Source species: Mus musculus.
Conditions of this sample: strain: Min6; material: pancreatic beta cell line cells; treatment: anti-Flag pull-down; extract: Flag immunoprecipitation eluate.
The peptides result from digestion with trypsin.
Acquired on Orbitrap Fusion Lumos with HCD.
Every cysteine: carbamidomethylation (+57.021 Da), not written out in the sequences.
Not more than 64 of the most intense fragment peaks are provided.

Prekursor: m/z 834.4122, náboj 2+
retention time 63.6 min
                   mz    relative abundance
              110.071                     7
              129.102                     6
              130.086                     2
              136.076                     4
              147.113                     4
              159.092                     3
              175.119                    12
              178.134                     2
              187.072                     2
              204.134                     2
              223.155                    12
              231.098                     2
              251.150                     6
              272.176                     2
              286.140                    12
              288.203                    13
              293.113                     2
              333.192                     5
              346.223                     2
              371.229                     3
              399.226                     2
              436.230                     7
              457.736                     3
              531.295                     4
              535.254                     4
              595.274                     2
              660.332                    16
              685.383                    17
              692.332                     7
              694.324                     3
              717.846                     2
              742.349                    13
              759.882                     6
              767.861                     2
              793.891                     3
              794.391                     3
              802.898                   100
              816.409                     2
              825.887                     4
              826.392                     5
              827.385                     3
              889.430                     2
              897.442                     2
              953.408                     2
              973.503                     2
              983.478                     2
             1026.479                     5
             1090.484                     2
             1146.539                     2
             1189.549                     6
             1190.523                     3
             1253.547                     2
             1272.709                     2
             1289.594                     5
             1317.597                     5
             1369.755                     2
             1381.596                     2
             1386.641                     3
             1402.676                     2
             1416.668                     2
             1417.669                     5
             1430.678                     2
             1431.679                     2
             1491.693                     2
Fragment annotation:
147.113,y1 +K
531.295,y5
889.430,y8 +CPT
1190.523,y11 +ADD
1289.594,y12 +V
1386.641,y13 +P
742.349,y14++ +P
129.102,y1-H2O
130.086,y1-NH3
825.887,prec-NH3++
826.392,prec-NH3++ isotope
Plausible peptides:
1) ALPPVADDCPTPMGVK: 0.90
Calculated monoisotopic mass: 1666.8059 Da
Precursor mass error: +2.4 ppm
Matched intensity: 14%
Species: Mus musculus
Neutral mass: 1666.810 Da
Residues whose order the peaks leave open: A1-L2, A6-D8, C9-T11, P12-V15